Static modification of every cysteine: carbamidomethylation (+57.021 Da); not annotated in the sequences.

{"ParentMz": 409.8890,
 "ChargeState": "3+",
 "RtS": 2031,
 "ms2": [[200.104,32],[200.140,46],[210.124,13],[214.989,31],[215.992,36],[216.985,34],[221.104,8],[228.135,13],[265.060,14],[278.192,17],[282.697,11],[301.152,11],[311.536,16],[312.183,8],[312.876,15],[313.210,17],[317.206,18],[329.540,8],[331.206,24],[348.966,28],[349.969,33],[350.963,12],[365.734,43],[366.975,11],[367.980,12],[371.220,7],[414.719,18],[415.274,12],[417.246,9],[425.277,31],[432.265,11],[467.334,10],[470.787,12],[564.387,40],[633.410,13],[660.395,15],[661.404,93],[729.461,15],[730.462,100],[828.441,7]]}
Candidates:
1. TAQVPS(+79.97)PPR(+6.02)GK(+4.03)	secure
Modifications: phosphorylation on S6, a heavy SILAC label on R9 and a SILAC label on K11
Precursor error: +2.8 ppm
Bonds covered: 4 of 10
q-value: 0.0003
Protein: Apoptotic chromatin condensation inducer in the nucleus (ACIN1, Q9UKV3)
Residues: 999-1009
Observed mass: 1226.645 Da
Order not fixed by the main ion series: T1-Q3, P5-S6, P8-K11
Ion assignments: 282.697 -> y5^2, 301.152 -> b3, 317.206 -> y6-H3PO4^2, 365.734 -> y7-H3PO4^2, 414.719 -> y7^2, 415.274 -> y8-H3PO4^2, 467.334 -> y4, 564.387 -> y5, 633.410 -> y6-H3PO4, 730.462 -> y7-H3PO4, 828.441 -> y7

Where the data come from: Taxon: Homo sapiens. The sample: strain: Jurkat (CD22BBz CAR clone) co-incubated with NALM6; material: cells; time: 15 min co-incubation; extract: phosphopeptides (TiO2 and Fe-NTA enrichment); fraction: high pH fraction 11. The digesting enzyme was trypsin. The instrument was Q Exactive HF-X, and the fragmentation method was HCD.